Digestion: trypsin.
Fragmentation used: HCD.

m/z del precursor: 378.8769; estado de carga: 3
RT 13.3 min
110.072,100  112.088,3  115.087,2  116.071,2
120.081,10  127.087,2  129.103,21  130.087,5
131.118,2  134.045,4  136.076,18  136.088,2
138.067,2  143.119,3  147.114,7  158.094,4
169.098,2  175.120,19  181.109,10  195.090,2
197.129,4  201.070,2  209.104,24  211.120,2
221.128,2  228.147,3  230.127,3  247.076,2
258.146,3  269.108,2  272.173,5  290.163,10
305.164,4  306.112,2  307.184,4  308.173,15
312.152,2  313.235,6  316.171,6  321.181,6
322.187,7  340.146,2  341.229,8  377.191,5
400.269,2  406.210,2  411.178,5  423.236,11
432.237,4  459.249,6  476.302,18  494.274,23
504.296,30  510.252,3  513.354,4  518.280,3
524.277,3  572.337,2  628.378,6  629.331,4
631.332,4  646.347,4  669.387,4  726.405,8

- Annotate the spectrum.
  {"110.072": "Imm-H", "112.088": "Imm-R-NH3", "120.081": "Imm-F", "136.076": "Imm-Y", "158.094": "y1-NH3", "175.120": "y1", "181.109": "internal-HA-CO", "209.104": "internal-HA", "211.120": "b2-NH3", "228.147": "b2", "305.164": "y2-NH3", "313.235": "a3", "316.171": "y5(2+)", "321.181": "b5(2+)", "322.187": "y2", "341.229": "b3", "406.210": "y3-NH3", "423.236": "y3", "476.302": "a4", "494.274": "y4", "504.296": "b4", "631.332": "y5"}

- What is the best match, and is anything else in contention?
  - RAIYHATFR | 99%

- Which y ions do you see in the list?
  y1, y2, y3, y4 and y5.

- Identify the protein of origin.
  Proteasome subunit beta (LOC543170, A0A9R1M2B7), residues 218 to 226; it is shared, with other genes numbering 2.